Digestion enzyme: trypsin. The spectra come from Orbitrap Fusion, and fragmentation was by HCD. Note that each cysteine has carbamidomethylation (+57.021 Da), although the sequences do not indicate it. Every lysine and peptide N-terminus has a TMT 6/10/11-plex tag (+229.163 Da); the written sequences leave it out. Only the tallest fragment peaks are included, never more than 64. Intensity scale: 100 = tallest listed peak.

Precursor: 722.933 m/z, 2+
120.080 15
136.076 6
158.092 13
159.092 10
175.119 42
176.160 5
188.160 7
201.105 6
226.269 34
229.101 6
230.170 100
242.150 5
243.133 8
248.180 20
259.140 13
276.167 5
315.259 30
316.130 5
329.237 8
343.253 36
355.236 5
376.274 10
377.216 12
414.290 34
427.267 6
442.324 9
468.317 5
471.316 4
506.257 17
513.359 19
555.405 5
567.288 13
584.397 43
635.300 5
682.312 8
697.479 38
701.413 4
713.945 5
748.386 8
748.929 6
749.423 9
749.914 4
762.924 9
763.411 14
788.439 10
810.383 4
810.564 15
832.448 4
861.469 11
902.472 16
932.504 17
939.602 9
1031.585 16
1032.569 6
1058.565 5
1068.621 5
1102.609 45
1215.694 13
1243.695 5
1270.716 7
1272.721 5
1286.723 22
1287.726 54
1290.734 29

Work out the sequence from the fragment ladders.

Charge 2+ and m/z 722.933 put the neutral mass of the precursor at 1443.851 Da.

The y ions, taken from the C-terminus, build up from water plus a proton (19.018):
y1 175.119: +156.101 = R
y2 276.167: +101.048 = T
y3 377.216: +101.049 = T
y4 506.257: +129.041 = E
y5 635.300: +129.043 = E
y6 748.386: +113.086 = L/I
y7 861.469: +113.083 = L/I
y8 932.504: +71.035 = A
y10 1102.609: +170.105 = a mass that would fit A + V, or G + L/I
From the end of the y ladder to the whole peptide (MH+): 342.25 = L/I with the terminal +229.16

b series, read from the N-terminus, starting from a proton (1.007):
b1 343.253: +342.246 = L/I with the terminal +229.16
b2 414.290: +71.037 = A
b3 513.359: +99.069 = V
b4 584.397: +71.038 = A
b5 697.479: +113.082 = L/I
b6 810.564: +113.085 = L/I
b7 939.602: +129.038 = E

This spectrum was matched to IAVAILEETTR, which has a computed mass of 1443.850 Da. Caveat: nothing in these steps tells L from I.

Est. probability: 99%
Annotated peaks: y1-NH3 (158.092), y1 (175.119), whole tag (230.170), int(AVA) (242.150), int(LE) (243.133), y2-NH3 (259.140), y2 (276.167), a1 (315.259), b1 (343.253), int(AVAI) (355.236), y3 (377.216), b2 (414.290), y4 (506.257), b3 (513.359), b4 (584.397), y5 (635.300), b5 (697.479), y6 (748.386), b6 (810.564), y7 (861.469), y8 (932.504), b7 (939.602), y10 (1102.609)